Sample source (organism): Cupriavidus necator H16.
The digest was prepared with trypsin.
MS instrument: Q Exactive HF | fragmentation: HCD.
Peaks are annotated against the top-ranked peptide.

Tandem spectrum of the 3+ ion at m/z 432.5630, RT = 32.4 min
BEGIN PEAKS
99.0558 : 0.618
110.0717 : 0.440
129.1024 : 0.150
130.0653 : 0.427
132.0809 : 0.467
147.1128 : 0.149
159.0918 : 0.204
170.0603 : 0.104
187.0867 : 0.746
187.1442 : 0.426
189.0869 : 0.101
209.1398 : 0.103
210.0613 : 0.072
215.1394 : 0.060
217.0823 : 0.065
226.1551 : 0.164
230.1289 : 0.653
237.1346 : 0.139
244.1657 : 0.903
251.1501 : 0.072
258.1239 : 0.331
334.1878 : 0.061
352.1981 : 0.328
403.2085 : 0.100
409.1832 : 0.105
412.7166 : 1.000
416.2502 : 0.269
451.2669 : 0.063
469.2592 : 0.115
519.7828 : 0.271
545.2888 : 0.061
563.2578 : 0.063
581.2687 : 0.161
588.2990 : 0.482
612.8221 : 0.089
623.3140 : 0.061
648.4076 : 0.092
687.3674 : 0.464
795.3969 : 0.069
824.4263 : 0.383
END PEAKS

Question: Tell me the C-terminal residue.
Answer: The residue is lysine (K).

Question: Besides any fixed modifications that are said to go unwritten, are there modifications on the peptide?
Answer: Negative.

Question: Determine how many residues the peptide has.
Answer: 12 residues.

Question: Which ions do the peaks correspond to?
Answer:
| m/z | ion |
|---|---|
| 110.07 | imm(H) |
| 129.10 | y1-H2O |
| 147.11 | y1 |
| 159.09 | imm(W) |
| 187.14 | TI-CO internal |
| 189.09 | DT-CO internal |
| 209.14 | HV-CO internal |
| 215.14 | TI internal |
| 217.08 | DT internal |
| 226.16 | y2-H2O |
| 230.13 | a2 |
| 237.13 | HV internal |
| 244.17 | y2 |
| 251.15 | IH internal |
| 258.12 | b2 |
| 334.19 | TIH-H2O internal |
| 352.20 | TIH internal |
| 409.18 | HVGD internal |
| 412.72 | y8^2 |
| 416.25 | y4 |
| 451.27 | TIHV internal |
| 469.26 | y9^2 |
| 519.78 | y10^2 |
| 588.30 | y6 |
| 612.82 | y11^2 |
| 687.37 | y7 |
| 824.43 | y8 |

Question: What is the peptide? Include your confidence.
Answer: AWTIHVGDTAPK
Est. probability: 99%

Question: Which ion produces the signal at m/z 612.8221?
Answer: The ion y11^2 accounts for m/z 612.8221: the last 11 residues (WTIHVGDTAPK), charge 2+.

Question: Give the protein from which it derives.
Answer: Ribosome-binding ATPase YchF (ychF, Q0K6G9), residues 292 to 303.

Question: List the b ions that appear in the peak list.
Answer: b2.

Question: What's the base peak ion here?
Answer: At m/z 412.7166: y8^2, corresponding to the last 8 residues (HVGDTAPK), charge 2+.